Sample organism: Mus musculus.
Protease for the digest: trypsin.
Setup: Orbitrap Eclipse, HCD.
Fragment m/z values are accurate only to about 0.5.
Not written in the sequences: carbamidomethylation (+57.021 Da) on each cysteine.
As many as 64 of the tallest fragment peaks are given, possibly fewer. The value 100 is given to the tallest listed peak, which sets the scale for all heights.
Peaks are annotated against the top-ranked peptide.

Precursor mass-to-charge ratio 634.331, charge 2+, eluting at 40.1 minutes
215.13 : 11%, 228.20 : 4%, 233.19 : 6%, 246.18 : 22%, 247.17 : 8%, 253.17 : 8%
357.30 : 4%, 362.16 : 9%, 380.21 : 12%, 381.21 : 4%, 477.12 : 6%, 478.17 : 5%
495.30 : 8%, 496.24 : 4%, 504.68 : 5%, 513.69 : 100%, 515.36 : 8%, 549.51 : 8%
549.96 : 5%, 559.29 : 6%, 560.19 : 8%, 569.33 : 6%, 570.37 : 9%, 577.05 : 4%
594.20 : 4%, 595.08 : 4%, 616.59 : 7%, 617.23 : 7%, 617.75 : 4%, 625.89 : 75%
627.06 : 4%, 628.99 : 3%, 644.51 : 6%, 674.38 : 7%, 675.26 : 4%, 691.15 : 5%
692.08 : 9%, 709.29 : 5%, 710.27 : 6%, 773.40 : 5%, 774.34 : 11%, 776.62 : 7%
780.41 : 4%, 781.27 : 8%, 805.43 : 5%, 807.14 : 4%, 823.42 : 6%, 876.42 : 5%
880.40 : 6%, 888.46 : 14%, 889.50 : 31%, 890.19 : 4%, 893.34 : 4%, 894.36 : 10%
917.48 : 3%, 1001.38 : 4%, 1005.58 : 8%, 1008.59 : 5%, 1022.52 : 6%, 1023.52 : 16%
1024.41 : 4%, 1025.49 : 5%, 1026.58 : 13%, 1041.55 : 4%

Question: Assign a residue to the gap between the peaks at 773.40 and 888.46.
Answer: Difference 115.06, in line with aspartate (D) (residue mass 115.03).

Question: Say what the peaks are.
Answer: y2+ at 246.18 | y5+ at 559.29 | y6+ at 674.38 | y7+ at 773.40 | y8+ at 888.46 | y9+ at 1025.49 | y9++ at 513.69 | b3+ at 380.21 | b4+ at 495.30 | b5+ at 594.20 | b6+ at 709.29 | b8+ at 893.34 | b9+ at 1022.52 | y2-H2O+ at 228.20 | y3-H2O+ at 357.30 | y9-NH3+ at 1008.59 | b3-H2O+ at 362.16 | b4-H2O+ at 477.12 | a2+ at 215.13 | b3+ isotope at 381.21 | y6+ isotope at 675.26

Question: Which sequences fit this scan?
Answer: ELHDVDLAEVK
How sure: very high
Alternatives: none close

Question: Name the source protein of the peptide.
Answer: Protein NDRG1 (Ndrg1, Q62433), residues 4 to 14.

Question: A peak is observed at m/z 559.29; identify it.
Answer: m/z 559.29: y5+, the last 5 residues (LAEVK), charge 1+.

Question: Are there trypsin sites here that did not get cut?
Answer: Zero missed sites.